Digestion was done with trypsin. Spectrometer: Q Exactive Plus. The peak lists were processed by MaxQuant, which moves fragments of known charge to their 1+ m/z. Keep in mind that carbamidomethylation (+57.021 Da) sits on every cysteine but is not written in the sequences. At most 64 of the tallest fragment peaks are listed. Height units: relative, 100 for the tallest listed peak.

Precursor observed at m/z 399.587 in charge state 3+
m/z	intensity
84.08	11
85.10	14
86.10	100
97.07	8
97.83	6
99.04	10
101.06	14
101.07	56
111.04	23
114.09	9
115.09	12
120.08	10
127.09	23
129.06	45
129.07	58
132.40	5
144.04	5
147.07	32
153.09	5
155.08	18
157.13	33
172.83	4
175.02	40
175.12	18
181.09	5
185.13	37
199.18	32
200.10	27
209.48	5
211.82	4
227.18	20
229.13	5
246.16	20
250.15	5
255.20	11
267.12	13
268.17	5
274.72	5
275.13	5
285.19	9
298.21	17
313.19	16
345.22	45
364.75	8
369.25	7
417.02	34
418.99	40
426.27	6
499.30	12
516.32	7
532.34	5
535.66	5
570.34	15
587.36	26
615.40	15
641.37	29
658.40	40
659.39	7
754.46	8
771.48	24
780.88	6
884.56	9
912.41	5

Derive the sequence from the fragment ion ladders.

A neutral mass of 1195.739 Da follows from the precursor at m/z 399.587 with charge 3+.

Start at 19.018 (water plus a proton) and follow the y series from the C-terminus:
y1 175.12: +156.10 = R
y2 246.16: +71.04 = A
y3 345.22: +99.06 = V
y4 516.32: +171.10 = K(+43.01)
y5 587.36: +71.04 = A
y6 658.40: +71.04 = A
y7 771.48: +113.08 = L/I
y8 884.56: +113.08 = L/I
Subtracting the last y ion from MH+: 312.19 = a mass that would fit R + R

b ladder, starting at 1.007 for a proton, read from the N-terminus:
b 129.07: +128.06 = a gap that may be Q, or A + G (this step gives no order)
b 200.10: +71.03 = A
b 313.19: +113.09 = L/I
b 426.27: +113.08 = L/I

Result: [128.06]ALLLAAK[Carbamyl]VAR, incomplete where a mass is shown. L stands for leucine or isoleucine, which have the same mass.

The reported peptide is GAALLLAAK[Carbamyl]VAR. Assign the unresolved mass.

128.06 Da is GA, whose residues add up to 128.059.
Its calculated mass is 1195.740 Da, and the precursor gives 1195.739.

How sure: 0.90
Annotated peaks: immonium L/I (86.10); a2 (101.07); b2 (129.07); int(AL-CO) (157.13); y1 (175.12); int(AL) (185.13); int(LL-CO) (199.18); b3 (200.10); int(LL) (227.18); y2-NH3 (229.13); y2 (246.16); y4-NH3(2+) (250.15); a4 (285.19); int(ALL) (298.21); b4 (313.19); y3 (345.22); int(AALL) (369.25); b5 (426.27); y4-NH3 (499.30); y4 (516.32); y5-NH3 (570.34); y5 (587.36); y6-NH3 (641.37); y6 (658.40); y7-NH3 (754.46); y7 (771.48); y8 (884.56)